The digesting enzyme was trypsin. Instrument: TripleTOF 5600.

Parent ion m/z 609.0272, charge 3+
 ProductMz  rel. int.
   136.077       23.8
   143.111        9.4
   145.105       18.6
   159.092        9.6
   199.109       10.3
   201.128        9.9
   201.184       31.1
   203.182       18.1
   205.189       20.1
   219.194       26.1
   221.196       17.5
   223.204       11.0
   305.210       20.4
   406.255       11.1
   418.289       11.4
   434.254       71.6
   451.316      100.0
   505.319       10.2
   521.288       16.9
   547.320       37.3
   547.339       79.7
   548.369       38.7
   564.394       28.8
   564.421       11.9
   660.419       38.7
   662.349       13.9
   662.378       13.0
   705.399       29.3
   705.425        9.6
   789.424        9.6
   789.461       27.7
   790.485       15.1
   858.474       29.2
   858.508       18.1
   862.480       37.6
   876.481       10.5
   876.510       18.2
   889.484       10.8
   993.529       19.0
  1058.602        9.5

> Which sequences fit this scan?
[iTRAQ8plex]-EIIESLSNAIK[iTRAQ8plex]
Certainty: 99%

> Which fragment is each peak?
451.316 = y1; 547.339 = b2; 434.254 = b1; 660.419 = b3; 858.474 = b5-H2O; 564.394 = y2; 789.461 = b4; 305.210 = intact tag; 406.255 = a1; 876.481 = b5; 1058.602 = b7-H2O

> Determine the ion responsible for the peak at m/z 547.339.
The peak at m/z 547.339 is the ion b2, which here means the first 2 residues (EI), charge 1+.